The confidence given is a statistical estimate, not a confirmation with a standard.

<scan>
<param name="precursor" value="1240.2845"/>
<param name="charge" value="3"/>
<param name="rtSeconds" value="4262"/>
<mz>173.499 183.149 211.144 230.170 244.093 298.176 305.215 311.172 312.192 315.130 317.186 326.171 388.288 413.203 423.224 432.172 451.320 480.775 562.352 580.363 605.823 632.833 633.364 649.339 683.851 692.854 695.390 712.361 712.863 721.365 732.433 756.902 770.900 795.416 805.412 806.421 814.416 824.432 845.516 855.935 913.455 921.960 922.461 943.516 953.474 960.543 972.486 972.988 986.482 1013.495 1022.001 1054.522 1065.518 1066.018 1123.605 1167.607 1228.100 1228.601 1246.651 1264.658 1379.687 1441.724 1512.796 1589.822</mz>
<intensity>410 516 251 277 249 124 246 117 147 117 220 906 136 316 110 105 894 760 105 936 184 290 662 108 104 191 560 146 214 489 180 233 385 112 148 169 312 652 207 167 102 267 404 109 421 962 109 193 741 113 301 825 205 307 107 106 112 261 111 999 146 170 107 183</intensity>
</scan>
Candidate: (tmtpro)-RGDVIDYSSSGVSTNEASPLDPITEEDEK(tmtpro)
ID confidence: confident, 99%
Mods: a TMTpro tag on the N-terminus and a TMTpro tag on K29
Formula: C145[13C]14H254N36[15N]4O61
Calculated mass: 3717.8354 Da
Protein: Kinase D-interacting substrate of 220 kDa (Kidins220, Q9EQG6)
Position in protein: 1446-1474
Taxon: Rattus norvegicus
Precursor neutral mass: 3717.832 Da
Peak labels: y8 1264.658 | b6 960.543 | y2 580.363 | int PLD 326.171 | y1 451.320 | y6 1054.522 | b6++ 480.775 | b16++ 986.482 | b3 633.364 | y4 824.432 | y3 695.390 | int PL-CO 183.149 | b11++ 721.365 | y5 953.474 | b15++ 13C 922.461 | b12++ 770.900 | int SPLD 413.203 | b13++ 814.416 | b18++ 13C 1066.018 | b17++ 1022.001 | y8++ 632.833 | b15++ 921.960 | b21++ 13C 1228.601 | int PL 211.144 | int NE 244.093 | tag ion 305.215 | b3++ 317.186 | b11-H2O++ 13C 712.863 | b5 845.516 | b18++ 1065.518 | b10++ 692.854 | b8++ 605.823 | y11 1589.822 | b4 732.433 | b11 1441.724 | y4-H2O 806.421 | b14-H2O++ 855.935 | b13-H2O++ 805.412 | int PIT 312.192 | b11-H2O++ 712.361 | y9 1379.687 | int SPL 298.176 | int NEA 315.130 | b17-NH3++ 1013.495 | y11++ 795.416 | b21++ 1228.100 | y8-H2O 1246.651 | int PLDP 423.224 | b6-NH3 943.516 | b9++ 649.339 | b7 1123.605 | y7 1167.607 | y2-H2O 562.352 | int STNE 432.172 | b10-H2O++ 683.851 | b15-NH3++ 913.455

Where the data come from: Species of origin: Rattus norvegicus. Sample details: material: whole brain. Proteins were subjected to digestion with trypsin. Acquisition details: instrument Orbitrap Fusion, fragmentation HCD.